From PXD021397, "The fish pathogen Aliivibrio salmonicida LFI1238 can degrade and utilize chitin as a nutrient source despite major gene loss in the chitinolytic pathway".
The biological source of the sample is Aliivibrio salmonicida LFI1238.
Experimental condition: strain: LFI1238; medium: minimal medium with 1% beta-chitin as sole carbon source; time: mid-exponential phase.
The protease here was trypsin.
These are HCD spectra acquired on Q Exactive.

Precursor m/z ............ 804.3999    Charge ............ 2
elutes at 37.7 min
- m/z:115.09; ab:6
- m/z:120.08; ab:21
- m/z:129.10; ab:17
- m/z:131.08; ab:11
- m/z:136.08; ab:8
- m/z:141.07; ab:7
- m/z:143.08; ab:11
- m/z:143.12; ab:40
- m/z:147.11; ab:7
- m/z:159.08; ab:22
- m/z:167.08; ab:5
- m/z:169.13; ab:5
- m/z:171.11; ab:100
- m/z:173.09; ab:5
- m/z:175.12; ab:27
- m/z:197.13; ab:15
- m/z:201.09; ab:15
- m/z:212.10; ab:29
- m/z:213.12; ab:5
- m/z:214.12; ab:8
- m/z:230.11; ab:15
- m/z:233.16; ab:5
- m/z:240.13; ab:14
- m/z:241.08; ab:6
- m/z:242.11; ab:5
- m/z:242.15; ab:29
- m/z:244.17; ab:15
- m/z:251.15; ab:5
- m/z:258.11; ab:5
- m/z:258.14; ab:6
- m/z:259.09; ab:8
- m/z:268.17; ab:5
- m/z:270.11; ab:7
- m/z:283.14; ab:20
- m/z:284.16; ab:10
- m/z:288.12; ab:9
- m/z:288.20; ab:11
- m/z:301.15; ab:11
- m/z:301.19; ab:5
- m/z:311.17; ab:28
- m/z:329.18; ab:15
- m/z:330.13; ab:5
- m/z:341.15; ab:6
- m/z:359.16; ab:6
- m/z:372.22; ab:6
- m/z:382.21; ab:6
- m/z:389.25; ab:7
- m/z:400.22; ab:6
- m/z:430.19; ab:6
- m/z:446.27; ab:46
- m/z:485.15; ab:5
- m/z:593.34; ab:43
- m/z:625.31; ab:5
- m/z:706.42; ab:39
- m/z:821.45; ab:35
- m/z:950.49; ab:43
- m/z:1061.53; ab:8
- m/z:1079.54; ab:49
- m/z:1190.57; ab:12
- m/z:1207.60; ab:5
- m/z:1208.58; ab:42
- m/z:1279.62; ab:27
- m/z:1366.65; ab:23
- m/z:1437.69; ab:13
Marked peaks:
115.09 int(AA-CO)
120.08 F immonium
131.08 int(AS-CO)
141.07 int(AS-H2O)
143.08 int(AA)
143.12 a2
159.08 int(AS)
171.11 b2
173.09 int(AE-CO)
175.12 y1
201.09 int(AE)
212.10 int(AAS-H2O)
230.11 int(AAS)
241.08 int(EQ(+0.98)-H2O)
242.15 b3
259.09 int(EQ(+0.98))
270.11 int(SAE-H2O)
288.12 int(SAE)
288.20 y2
301.15 int(AASA)
301.19 a4
311.17 b4-H2O
329.18 b4
330.13 int(AEQ(+0.98))
359.16 int(ASAE)
372.22 y3-NH3
382.21 b5-H2O
389.25 y3
400.22 b5
446.27 y4
593.34 y5
706.42 y6
821.45 y7
950.49 y8
1061.53 y9-H2O
1079.54 y9
1190.57 y10-H2O
1208.58 y10
1279.62 y11
1366.65 y12
1437.69 y13
Assignment: VAASAEQ(+0.98)EDLFGTIR, 0.99
Mods: deamidation on Q7; Chemical formula: C69H110N18O26; Calculated monoisotopic mass: 1606.7839 Da; Mass error: +0.9 ppm; Bond coverage: 13 of 14; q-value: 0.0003; From protein: Ribosome-associated inhibitor A (raiA, B6EGD2); Residues: 63-77; Observed mass: 1606.785 Da